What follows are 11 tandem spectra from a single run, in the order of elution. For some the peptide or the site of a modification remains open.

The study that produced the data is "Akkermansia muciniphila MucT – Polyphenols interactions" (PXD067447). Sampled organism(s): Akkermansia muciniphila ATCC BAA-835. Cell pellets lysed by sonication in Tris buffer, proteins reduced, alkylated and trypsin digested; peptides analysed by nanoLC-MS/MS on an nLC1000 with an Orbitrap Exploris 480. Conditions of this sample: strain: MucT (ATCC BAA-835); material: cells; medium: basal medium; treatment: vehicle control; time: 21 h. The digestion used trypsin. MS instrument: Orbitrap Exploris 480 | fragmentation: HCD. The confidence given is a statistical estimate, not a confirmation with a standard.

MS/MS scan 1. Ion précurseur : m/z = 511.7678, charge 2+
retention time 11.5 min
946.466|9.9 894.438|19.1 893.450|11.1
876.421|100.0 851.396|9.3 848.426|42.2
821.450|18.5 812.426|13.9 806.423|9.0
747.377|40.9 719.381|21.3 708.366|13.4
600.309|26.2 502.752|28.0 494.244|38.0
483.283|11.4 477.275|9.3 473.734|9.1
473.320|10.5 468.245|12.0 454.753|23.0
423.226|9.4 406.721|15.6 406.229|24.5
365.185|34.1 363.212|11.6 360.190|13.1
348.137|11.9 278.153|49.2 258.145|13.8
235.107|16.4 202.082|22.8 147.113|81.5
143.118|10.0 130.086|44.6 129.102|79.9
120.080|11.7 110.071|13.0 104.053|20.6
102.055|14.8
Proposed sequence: SNIREFEK
Match confidence: 0.99
Lower-ranked matches: none close
Assigned peaks: 102.055 imm E | 120.080 imm F | 129.102 y1-H2O | 130.086 y1-NH3 | 147.113 y1 | 202.082 b2 | 258.145 y2-H2O | 365.185 b6-H2O^2 | 423.226 y3 | 468.245 y7^2 | 600.309 b5 | 708.366 y5 | 719.381 a6 | 747.377 b6 | 821.450 y6 | 848.426 a7 | 876.421 b7

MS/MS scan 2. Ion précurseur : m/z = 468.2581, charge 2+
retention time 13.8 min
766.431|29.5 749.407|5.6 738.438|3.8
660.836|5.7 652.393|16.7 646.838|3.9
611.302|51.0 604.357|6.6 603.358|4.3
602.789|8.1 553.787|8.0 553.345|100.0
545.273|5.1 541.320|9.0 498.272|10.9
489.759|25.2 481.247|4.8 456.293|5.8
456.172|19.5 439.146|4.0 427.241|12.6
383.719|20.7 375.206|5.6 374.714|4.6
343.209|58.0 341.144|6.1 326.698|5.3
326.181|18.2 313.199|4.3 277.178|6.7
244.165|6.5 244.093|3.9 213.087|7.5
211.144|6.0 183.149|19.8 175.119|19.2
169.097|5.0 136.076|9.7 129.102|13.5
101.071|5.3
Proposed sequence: VSRYSPAR
Match confidence: 0.90
Lower-ranked matches: none close
Assigned peaks: 136.076 imm Y | 169.097 b2-H2O | 175.119 y1 | 326.181 b3-NH3 | 343.209 b3 | 375.206 y6^2 | 749.407 y6
Probable second peptide in the scan: VGRNPKNPDQDVPIPAR (4+, m/z 469.01): 313.199 b3 | 427.241 b4 | 456.293 y4 | 553.345 y5 | 652.393 b6 | 766.431 b7

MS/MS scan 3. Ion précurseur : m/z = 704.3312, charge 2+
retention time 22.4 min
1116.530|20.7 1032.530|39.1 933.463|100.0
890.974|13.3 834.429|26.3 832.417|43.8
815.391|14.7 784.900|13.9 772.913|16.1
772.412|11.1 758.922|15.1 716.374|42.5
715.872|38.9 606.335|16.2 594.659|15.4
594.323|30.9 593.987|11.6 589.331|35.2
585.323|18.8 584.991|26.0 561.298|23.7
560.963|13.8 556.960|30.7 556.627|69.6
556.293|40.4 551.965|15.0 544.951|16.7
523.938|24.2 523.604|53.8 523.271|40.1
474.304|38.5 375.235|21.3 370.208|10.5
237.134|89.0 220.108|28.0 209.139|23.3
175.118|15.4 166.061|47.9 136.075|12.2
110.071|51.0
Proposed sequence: YQYYTQADLSR
Match confidence: 0.90
Lower-ranked matches: none close
Assigned peaks: 136.075 imm Y | 175.118 y1 | 375.235 y3 | 561.298 y5 | 1116.530 y9
Probable second peptide in the scan: VHGGALALTHKSLHEDIVTQDDVSIR (4+, m/z 703.62): 237.134 b2 | 474.304 y4 | 589.331 y5 | 606.335 b7 | 832.417 y7 | 933.463 y8 | 1032.530 y9

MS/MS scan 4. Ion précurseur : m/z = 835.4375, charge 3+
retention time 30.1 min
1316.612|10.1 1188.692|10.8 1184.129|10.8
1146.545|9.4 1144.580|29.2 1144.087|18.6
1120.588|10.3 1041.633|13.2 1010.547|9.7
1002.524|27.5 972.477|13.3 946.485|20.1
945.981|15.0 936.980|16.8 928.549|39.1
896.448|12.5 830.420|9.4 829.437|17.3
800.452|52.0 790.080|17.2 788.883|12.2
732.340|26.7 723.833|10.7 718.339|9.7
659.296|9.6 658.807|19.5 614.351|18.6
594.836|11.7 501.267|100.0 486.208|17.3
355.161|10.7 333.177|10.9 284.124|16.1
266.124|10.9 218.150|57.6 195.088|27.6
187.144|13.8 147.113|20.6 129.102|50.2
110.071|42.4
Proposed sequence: HGAGYKNMLQSEFIKSVIPADAK
Match confidence: 0.99
Lower-ranked matches: none close
Assigned peaks: 110.071 imm H | 129.102 y1-H2O | 147.113 y1 | 195.088 b2 | 218.150 y2 | 266.124 b3 | 284.124 int. PAD | 333.177 y3 | 355.161 int. PADA | 486.208 b5 | 501.267 y5 | 614.351 y6 | 658.807 b12^2 | 723.833 b13-NH3^2 | 732.340 b13^2 | 788.883 b14^2 | 800.452 y8 | 829.437 prec-H2O^3 | 896.448 b16^2 | 928.549 y9 | 936.980 b17-H2O^2 | 945.981 b17^2 | 946.485 b17^2 13C | 972.477 b9 | 1002.524 b18^2 | 1041.633 y10 | 1144.087 b21^2 | 1144.580 b21^2 13C | 1184.129 y22^2 | 1188.692 y11 | 1316.612 b12

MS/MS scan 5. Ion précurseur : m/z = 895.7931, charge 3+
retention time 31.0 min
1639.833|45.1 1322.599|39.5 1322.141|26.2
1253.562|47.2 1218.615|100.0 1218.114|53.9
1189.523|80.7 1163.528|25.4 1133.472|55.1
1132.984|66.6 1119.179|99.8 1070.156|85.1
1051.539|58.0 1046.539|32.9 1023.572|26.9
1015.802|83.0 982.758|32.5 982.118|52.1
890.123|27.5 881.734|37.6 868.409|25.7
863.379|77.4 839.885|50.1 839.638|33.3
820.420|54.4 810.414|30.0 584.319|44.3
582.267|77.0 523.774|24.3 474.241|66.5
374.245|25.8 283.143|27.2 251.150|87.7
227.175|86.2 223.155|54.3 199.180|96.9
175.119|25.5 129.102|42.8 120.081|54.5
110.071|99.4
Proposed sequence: HLGYLPEHVPLYDDQRVTEYLK
Match confidence: 0.60
Lower-ranked matches: none close
Assigned peaks: 110.071 imm H | 129.102 y1-H2O | 223.155 a2 | 251.150 b2 | 474.241 b8^2 | 523.774 b9^2 | 584.319 b5 | 810.414 b7 | 820.420 y13^2 | 890.123 prec-NH3^3 | 1046.539 b9 | 1051.539 y17^2 | 1218.114 y20^2 | 1218.615 y20^2 13C | 1639.833 y13

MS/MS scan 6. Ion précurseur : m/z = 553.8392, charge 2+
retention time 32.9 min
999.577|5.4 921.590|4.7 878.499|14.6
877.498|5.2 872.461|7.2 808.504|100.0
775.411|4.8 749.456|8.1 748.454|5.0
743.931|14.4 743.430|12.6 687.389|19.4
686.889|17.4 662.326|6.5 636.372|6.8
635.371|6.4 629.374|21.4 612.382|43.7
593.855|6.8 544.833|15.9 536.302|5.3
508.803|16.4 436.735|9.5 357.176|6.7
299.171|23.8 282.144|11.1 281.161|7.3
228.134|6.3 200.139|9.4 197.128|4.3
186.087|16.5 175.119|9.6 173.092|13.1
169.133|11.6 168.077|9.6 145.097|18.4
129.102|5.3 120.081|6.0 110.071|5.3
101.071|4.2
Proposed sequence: QGLPVPNILR
Match confidence: 0.90
Lower-ranked matches: none close
Assigned peaks: 101.071 a1 | 168.077 b2-H2O | 169.133 int. PV-CO | 175.119 y1 | 186.087 b2 | 197.128 int. PV | 200.139 int. NI-CO | 228.134 int. NI | 281.161 b3-H2O | 282.144 b3-NH3 | 299.171 b3 | 544.833 prec-H2O^2 | 612.382 y5 | 808.504 y7 | 921.590 y8

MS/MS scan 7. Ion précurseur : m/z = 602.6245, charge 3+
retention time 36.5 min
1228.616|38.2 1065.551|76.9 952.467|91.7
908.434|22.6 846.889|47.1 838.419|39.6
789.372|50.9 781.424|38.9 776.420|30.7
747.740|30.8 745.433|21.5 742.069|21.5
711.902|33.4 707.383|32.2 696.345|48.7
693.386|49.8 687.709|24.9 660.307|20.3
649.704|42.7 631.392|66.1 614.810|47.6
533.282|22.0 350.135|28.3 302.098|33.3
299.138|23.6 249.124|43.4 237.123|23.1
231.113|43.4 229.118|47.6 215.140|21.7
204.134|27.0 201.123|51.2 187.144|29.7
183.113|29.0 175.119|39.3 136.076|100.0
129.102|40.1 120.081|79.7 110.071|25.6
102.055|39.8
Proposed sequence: LDGEYYLNMFRAEGK
Match confidence: 0.99
Lower-ranked matches: none close
Assigned peaks: 102.055 imm E | 120.081 imm F | 129.102 y1-H2O | 136.076 imm Y | 201.123 a2 | 204.134 y2 | 229.118 b2 | 302.098 int. DGE | 350.135 int. GEY | 533.282 y9^2 | 614.810 y10^2 | 696.345 y11^2 | 707.383 y6 | 789.372 y13^2 | 838.419 y7 | 846.889 y14^2 | 952.467 y8 | 1065.551 y9 | 1228.616 y10

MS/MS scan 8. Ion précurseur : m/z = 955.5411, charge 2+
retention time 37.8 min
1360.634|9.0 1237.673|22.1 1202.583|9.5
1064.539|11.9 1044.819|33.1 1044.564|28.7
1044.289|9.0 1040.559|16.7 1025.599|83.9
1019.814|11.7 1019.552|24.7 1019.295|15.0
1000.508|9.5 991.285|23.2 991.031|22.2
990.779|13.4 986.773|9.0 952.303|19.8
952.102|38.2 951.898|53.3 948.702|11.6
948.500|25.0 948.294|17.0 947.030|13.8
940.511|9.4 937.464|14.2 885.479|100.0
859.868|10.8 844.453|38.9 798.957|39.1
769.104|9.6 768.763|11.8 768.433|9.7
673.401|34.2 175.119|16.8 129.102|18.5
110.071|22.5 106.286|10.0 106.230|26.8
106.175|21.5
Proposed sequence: VVDLLTRIDPDLASGVAR
Match confidence: 0.90
Lower-ranked matches: none close
Assigned peaks: 175.119 y1 | 673.401 y7 | 798.957 y15^2 | 885.479 y9 | 947.030 prec-NH3^2 | 1000.508 y10 | 1025.599 b9 | 1237.673 b11

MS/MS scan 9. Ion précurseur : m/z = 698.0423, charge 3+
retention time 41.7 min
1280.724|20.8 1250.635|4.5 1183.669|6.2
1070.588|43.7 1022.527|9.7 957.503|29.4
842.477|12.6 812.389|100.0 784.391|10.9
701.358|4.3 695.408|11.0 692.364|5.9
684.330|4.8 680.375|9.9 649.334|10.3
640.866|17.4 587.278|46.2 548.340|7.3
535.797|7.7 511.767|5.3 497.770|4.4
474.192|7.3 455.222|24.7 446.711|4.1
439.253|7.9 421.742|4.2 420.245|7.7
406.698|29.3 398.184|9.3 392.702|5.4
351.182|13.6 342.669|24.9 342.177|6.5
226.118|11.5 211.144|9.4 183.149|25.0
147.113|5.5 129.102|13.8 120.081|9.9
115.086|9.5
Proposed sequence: SDRDLPQPILDFFKTATK
Match confidence: 0.99
Lower-ranked matches: none close
Assigned peaks: 120.081 imm F | 129.102 y1-H2O | 147.113 y1 | 183.149 int. LP-CO | 211.144 int. LP | 226.118 int. PQ | 342.669 b6^2 | 398.184 b7-NH3^2 | 406.698 b7^2 | 420.245 y4 | 421.742 y7^2 | 439.253 int. PILD | 446.711 b8-NH3^2 | 455.222 b8^2 | 474.192 b4 | 511.767 b9^2 | 535.797 y9^2 | 548.340 y5 | 587.278 b5 | 640.866 y11^2 | 684.330 b6 | 692.364 prec-NH3^3 | 695.408 y6 | 784.391 a7 | 812.389 b7 | 842.477 y7 | 957.503 y8 | 1022.527 b9 | 1070.588 y9 | 1183.669 y10 | 1250.635 b11 | 1280.724 y11

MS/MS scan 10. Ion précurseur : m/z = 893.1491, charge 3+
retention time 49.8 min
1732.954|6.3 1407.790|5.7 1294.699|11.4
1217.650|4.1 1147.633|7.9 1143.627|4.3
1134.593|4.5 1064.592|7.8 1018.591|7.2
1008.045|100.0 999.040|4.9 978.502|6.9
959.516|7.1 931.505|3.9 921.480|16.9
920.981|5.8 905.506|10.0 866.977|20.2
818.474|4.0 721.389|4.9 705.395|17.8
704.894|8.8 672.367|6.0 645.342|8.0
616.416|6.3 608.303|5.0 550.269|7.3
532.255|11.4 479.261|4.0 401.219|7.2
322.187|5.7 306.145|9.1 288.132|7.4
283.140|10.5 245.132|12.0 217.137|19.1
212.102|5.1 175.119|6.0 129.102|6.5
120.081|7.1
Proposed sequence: MIFGTLPGGAPVELFELSSDKLTVR
Match confidence: 0.99
Lower-ranked matches: none close
Assigned peaks: 120.081 imm F | 175.119 y1 | 212.102 int. PGG | 217.137 a2 | 245.132 b2 | 283.140 int. PGGA | 306.145 int. FGT | 479.261 int. PGGAPV | 532.255 b5-H2O | 550.269 b5 | 616.416 y5 | 645.342 b6-H2O | 818.474 y7 | 866.977 y15^2 | 905.506 y8 | 959.516 y18^2 | 999.040 y19-H2O^2 | 1008.045 y19^2 | 1018.591 y9 | 1064.592 y20^2 | 1143.627 y22^2 | 1147.633 y10 | 1294.699 y11 | 1407.790 y12 | 1732.954 y15

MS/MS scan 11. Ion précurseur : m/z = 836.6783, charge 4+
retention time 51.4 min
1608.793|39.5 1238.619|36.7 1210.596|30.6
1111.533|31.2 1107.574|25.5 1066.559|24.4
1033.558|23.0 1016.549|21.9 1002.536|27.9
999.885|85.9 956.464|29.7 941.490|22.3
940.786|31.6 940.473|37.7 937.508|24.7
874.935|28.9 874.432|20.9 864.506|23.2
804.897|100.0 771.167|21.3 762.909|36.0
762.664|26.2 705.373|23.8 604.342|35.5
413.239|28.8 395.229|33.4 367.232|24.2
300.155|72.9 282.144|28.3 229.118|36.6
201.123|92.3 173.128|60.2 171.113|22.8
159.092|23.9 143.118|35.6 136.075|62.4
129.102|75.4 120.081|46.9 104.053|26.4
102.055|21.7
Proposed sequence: EVALIGQAVEHEFVNVPCGIMDQFISANGKK
Match confidence: 0.90
Lower-ranked matches: none close
Assigned peaks: 102.055 a1 | 104.053 imm M | 120.081 imm F | 129.102 y1-H2O | 143.118 int. VA-CO | 171.113 int. VA | 201.123 a2 | 229.118 b2 | 282.144 b3-H2O | 300.155 b3 | 395.229 b4-H2O | 413.239 b4 | 604.342 y6 | 804.897 y15^2 | 1107.574 y10 | 1238.619 y11 | 1608.793 y15